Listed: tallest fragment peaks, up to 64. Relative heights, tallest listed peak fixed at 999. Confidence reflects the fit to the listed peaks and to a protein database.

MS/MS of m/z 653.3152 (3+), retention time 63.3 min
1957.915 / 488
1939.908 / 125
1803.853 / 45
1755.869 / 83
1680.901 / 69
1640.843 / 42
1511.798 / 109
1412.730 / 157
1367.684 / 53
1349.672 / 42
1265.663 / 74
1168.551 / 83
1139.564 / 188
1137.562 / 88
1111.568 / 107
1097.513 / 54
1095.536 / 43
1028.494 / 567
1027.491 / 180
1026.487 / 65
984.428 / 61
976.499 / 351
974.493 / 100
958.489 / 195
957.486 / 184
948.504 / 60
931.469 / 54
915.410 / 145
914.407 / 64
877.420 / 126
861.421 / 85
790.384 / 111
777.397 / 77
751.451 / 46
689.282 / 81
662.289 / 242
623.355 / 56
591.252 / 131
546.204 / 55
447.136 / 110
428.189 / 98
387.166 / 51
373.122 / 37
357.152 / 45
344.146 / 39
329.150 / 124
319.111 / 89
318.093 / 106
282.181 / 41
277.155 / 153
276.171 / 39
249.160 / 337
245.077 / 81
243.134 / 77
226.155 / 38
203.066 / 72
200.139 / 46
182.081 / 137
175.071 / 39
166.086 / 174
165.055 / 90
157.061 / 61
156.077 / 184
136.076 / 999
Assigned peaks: 136.08 -> imm(Y) | 156.08 -> y(1) | 175.07 -> a(2) | 200.14 -> int AK | 203.07 -> b(2) | 245.08 -> int DE | 249.16 -> int YL-CO | 276.17 -> int FK | 277.16 -> int YL | 318.09 -> b(3) | 344.15 -> int DEV | 357.15 -> y(3) | 428.19 -> y(4) | 447.14 -> b(4) | 546.20 -> b(5) | 591.25 -> y(5) | 662.29 -> y(6) | 790.38 -> y(7) | 861.42 -> y(8) | 957.49 -> y(9)-NH3 | 958.49 -> y(9)-NH3 iso1 | 984.43 -> b(8) | 1097.51 -> b(9) | 1137.56 -> y(10) | 1168.55 -> b(10) | 1265.66 -> y(11) | 1349.67 -> b(12)-H2O | 1367.68 -> b(12) | 1412.73 -> y(12) | 1511.80 -> y(13) | 1640.84 -> y(14) | 1755.87 -> y(15)
Assignment: SDDEVFKYLAKAYASNH, 99%
PTMs: none | Error: +1.0 ppm | Explained intensity: 51% | Bonds covered: 14 of 16 | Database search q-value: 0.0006 | From protein: Carboxypeptidase D (CPD, O75976) | Residues: 283-299 | Taxon: Homo sapiens | Precursor neutral mass: 1956.924 Da

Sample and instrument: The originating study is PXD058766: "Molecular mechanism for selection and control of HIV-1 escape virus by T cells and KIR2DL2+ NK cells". The study's record names Homo sapiens and Human immunodeficiency virus 1. No protease was added before measurement. Instrument | Q Exactive HF.